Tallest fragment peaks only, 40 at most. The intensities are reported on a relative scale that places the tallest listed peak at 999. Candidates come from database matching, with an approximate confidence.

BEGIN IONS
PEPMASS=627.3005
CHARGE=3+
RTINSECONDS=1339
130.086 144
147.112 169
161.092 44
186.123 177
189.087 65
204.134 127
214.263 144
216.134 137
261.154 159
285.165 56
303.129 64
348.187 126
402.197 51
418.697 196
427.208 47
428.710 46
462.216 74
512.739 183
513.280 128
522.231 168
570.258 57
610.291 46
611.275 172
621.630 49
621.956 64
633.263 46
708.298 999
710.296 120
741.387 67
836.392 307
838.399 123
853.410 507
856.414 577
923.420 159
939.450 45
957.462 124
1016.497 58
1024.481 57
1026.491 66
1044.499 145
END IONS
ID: QRLDDLDTSKGEC(+71.04)SGGK, probability 90%
Chemical formula: C74H126N24O31S | Monoisotopic mass: 1878.8742 Da | Share of listed intensity explained: 84% | Bond coverage: 12 of 16 | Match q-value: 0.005 | Protein: Superoxide dismutase copper/zinc binding domain-containing protein (DPMN_117744, A0A9D4JL19) | Location: 61-77 | Neutral mass: 1878.880 Da
Peaks accounted for:
* 130.086 = y1-NH3
* 147.112 = y1
* 161.092 = internal-TS-CO
* 186.123 = y2-H2O
* 189.087 = internal-TS
* 204.134 = y2
* 216.134 = internal-SK
* 261.154 = y3
* 285.165 = b2
* 348.187 = y4
* 402.197 = internal-SKGE
* 418.697 = y8++
* 428.710 = b7++
* 462.216 = y9++
* 512.739 = y10++
* 513.280 = b4
* 522.231 = y5
* 570.258 = y11++
* 610.291 = b5-H2O
* 611.275 = b5-NH3
* 621.630 = parent-NH3+++
* 633.263 = y6-H2O
* 708.298 = y7
* 741.387 = b6
* 836.392 = y8
* 838.399 = b7-H2O
* 856.414 = b7
* 923.420 = y9
* 939.450 = b8-H2O
* 957.462 = b8
* 1016.497 = a9
* 1024.481 = y10
* 1026.491 = b9-H2O
* 1044.499 = b9

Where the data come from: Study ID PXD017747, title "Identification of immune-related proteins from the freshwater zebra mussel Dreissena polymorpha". Sample from Dreissena polymorpha. Digest: trypsin. The experiment used Q Exactive HF as its mass spectrometer.